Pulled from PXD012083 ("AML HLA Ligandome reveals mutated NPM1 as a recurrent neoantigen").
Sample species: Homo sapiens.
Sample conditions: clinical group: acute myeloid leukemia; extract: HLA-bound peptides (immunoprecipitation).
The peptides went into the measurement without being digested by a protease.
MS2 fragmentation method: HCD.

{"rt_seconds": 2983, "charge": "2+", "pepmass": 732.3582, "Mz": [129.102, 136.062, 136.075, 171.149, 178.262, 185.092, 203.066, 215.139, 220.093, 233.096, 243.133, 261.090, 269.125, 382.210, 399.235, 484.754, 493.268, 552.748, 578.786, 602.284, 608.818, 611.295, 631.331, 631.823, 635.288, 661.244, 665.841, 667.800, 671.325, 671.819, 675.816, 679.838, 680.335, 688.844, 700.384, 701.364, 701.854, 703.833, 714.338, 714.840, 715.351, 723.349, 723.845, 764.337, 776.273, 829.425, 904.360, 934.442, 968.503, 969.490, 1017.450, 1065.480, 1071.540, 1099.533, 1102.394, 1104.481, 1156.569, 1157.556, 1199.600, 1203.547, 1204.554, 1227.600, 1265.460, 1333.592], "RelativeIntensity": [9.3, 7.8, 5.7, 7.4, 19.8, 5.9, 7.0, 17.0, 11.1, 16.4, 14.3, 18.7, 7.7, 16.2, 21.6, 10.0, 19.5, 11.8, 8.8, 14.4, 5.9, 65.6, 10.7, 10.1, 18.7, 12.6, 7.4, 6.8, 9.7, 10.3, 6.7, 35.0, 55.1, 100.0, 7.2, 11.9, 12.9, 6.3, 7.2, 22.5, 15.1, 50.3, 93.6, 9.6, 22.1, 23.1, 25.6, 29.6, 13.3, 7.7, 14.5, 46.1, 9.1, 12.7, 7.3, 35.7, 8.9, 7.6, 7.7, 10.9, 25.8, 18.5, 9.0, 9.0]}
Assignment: LERMGLERMGANS (prob. 0.99)
Molecular formula: C58H102N20O20S2; Theoretical neutral mass: 1462.7021 Da; Error: -0.2 ppm; Share of listed intensity explained: 57%; Protein's organism: Homo sapiens; Residues the ladder does not order: G5-L6, M9-A11
Peaks accounted for:
ion	m/z
parent-NH3++	723.85
y11++	611.30
b12++ M+1	680.34
parent-H2O++	723.35
y10	1065.48
b12++	679.84
y9	934.44
y11-NH3	1204.55
b7	829.43
b3	399.24
b8++	493.27
y6	635.29
b11-NH3	1227.60
a2	215.14
b3-NH3	382.21
y11-H2O++	602.28
b2	243.13
b8-NH3	968.50
b9-NH3	1099.53
y2	220.09
b8-NH3++	484.75
b12-NH3++	671.33
y7	764.34
y12-NH3	1333.59
b10-NH3	1156.57
b10-NH3++	578.79
b6	700.38
y2-NH3	203.07
y12++	675.82